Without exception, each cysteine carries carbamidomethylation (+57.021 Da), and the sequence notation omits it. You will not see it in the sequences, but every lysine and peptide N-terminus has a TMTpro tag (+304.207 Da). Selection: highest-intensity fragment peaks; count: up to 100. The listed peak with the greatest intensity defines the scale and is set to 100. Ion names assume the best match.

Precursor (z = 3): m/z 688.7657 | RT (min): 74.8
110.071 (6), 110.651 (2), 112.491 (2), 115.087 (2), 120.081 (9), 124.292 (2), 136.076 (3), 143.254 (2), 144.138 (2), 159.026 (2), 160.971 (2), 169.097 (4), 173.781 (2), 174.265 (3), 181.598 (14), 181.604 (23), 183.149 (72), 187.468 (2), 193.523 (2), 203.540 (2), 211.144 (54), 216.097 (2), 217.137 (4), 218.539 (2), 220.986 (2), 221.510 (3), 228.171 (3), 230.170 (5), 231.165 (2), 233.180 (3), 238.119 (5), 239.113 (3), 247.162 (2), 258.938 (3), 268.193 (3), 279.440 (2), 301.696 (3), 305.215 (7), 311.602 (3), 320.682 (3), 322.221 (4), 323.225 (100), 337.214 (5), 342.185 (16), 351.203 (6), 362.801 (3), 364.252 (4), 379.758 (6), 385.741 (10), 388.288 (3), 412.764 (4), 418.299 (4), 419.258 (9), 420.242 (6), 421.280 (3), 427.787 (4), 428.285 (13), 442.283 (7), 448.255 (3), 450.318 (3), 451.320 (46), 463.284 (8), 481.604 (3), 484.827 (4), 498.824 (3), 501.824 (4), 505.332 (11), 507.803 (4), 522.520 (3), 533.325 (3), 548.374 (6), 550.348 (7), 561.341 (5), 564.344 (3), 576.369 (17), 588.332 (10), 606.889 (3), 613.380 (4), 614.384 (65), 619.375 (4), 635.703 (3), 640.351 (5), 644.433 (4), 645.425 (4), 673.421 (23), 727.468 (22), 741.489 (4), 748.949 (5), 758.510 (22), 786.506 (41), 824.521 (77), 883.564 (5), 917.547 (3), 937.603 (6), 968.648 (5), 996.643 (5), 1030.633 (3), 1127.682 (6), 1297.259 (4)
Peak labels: 451.320: y1 +K, 614.384: y2 +Y, 727.468: y3 +L, 824.521: y4 +P, 412.764: y4^2, 937.603: y5 +L, 418.299: b1 +L, 505.332: b2 +S, 576.369: b3 +A, 673.421: b4 +P, 786.506: b5 +L, 883.564: b6 +P, 996.643: b7 +I, 1127.682: b8 +M, 548.374: a3, 645.425: a4, 758.510: a5, 968.648: a7, 342.185: PIM internal, 421.280: PLPI internal, 136.076: imm. Y, 305.215: intact tag
Suggested sequence: LSAPLPIMLPLYK
How sure: confident
Mods: only the fixed ones
Precursor mass error: +1.9 ppm
Matched intensity: 42%
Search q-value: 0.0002
Species: Mus musculus
Cleavage: one end was not made by the enzyme

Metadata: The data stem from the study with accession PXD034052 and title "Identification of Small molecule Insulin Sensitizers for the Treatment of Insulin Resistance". Organism(s): Mus musculus. Conditions of this sample: multiplex: pooled TMTpro-16plex channels of mixed experimental conditions. Digest: trypsin. The mass spectrometer used was Orbitrap Eclipse, with HCD as the fragmentation method.